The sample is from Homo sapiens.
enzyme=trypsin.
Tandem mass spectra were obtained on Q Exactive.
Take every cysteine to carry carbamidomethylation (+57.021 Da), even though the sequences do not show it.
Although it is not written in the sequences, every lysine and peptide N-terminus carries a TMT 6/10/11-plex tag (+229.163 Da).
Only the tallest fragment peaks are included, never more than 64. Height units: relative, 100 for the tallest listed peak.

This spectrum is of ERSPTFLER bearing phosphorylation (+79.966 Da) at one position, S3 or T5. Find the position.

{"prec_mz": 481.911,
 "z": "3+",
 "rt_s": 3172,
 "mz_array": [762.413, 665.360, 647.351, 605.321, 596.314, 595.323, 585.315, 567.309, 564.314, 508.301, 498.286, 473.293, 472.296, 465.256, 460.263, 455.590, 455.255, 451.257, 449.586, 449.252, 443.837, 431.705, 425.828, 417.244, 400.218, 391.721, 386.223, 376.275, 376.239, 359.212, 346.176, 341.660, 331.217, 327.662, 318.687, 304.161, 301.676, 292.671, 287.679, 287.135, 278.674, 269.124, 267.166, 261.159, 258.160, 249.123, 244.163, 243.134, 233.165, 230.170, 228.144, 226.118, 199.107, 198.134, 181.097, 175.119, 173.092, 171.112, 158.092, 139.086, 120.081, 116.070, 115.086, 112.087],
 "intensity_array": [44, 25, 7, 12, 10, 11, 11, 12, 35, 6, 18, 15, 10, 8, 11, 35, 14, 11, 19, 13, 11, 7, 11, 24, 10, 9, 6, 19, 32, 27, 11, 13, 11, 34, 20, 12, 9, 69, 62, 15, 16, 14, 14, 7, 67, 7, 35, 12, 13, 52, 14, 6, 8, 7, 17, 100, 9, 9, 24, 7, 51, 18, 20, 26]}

On the basis of b3^2 at 341.660, y5 at 665.360 and y6 at 762.413, the site that fits is S3, not T5. Position of the modification: S3. Written out: ERS[+79.9663]PTFLER.

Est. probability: 0.99
Annotation: 112.087 (imm(R-NH3)), 120.081 (imm(F)), 158.092 (y1-NH3), 171.112 (int PT-CO), 175.119 (y1), 181.097 (int PT-H2O), 199.107 (int PT), 230.170 (whole tag), 233.165 (int FL-CO), 243.134 (int LE), 249.123 (int TF), 258.160 (b2^2), 261.159 (int FL), 287.135 (y2-NH3), 292.671 (b3-H3PO4^2), 304.161 (y2), 331.217 (a1), 341.660 (b3^2), 346.176 (int PTF), 359.212 (b1), 391.721 (b5-H3PO4^2), 400.218 (y3-NH3), 417.244 (y3), 431.705 (b5-H2O^2), 449.252 (p-H3PO4^3), 449.586 (p-H3PO4^3 M+1), 465.256 (b6-H3PO4^2), 498.286 (b2-NH3), 564.314 (y4), 647.351 (y5-H2O), 665.360 (y5), 762.413 (y6)